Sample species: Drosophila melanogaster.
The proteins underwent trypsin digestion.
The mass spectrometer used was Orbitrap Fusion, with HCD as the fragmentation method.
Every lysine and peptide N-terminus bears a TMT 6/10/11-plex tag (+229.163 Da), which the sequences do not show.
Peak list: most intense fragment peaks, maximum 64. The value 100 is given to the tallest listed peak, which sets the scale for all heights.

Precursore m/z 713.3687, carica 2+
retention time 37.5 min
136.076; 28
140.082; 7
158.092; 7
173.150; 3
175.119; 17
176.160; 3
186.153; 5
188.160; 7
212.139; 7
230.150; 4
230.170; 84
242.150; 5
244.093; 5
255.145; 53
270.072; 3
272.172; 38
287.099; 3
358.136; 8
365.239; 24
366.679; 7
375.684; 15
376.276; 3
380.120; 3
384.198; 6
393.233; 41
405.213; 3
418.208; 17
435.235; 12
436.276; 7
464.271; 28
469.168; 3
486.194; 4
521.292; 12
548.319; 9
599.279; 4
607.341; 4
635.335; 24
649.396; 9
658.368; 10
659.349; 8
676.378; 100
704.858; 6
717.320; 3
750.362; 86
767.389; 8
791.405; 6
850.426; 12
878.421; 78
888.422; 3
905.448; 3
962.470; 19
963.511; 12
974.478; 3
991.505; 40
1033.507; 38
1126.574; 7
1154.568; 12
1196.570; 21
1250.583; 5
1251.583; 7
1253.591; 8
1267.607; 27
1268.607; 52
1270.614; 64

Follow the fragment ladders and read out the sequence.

The precursor appears at m/z 713.3687 with charge 2+; its neutral mass is 1424.723 Da.

The y ladder begins at 19.018 (water plus a proton) and is read from the C-terminus:
y1 175.119: +156.101 = R
y2 272.172: +97.053 = P
y3 435.235: +163.063 = Y
y4 548.319: +113.084 = L/I
y5 676.378: +128.059 = Q
y6 791.405: +115.027 = D
y7 905.448: +114.043 = N
y8 962.470: +57.022 = G
y9 1033.507: +71.037 = A
Whole peptide (MH+) minus the last y ion: 392.22 = Y with the terminal +229.16

b series, N-terminal end first, starting from the mass of a proton (1.007):
b1 393.233: +392.226 = Y with the terminal +229.16
b2 464.271: +71.038 = A
b3 521.292: +57.021 = G
b4 635.335: +114.043 = N
b5 750.362: +115.027 = D
b6 878.421: +128.059 = Q
b7 991.505: +113.084 = L/I
b8 1154.568: +163.063 = Y
MH+ minus water minus the last b ion: 253.15 = possibly P + R (order not shown)

The assignment is YAGNDQLYPR, and calculation gives its mass as 1424.725 Da. Telling L from I takes more than these masses.

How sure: near certain, 99%
Identified fragments:
175.119	y1
272.172	y2
435.235	y3
548.319	y4
676.378	y5
791.405	y6
905.448	y7
962.470	y8
1033.507	y9
393.233	b1
464.271	b2
521.292	b3
635.335	b4
750.362	b5
878.421	b6
991.505	b7
1154.568	b8
158.092	y1-NH3
255.145	y2-NH3
418.208	y3-NH3
659.349	y5-NH3
888.422	y7-NH3
974.478	b7-NH3
365.239	a1
436.276	a2
607.341	a4
850.426	a6
963.511	a7
1126.574	a8
704.858	precursor-NH3 2+
242.150	QL internal
244.093	DQ internal
287.099	GND internal
358.136	NDQ internal
405.213	QLY internal
136.076	Imm-Y
230.170	whole tag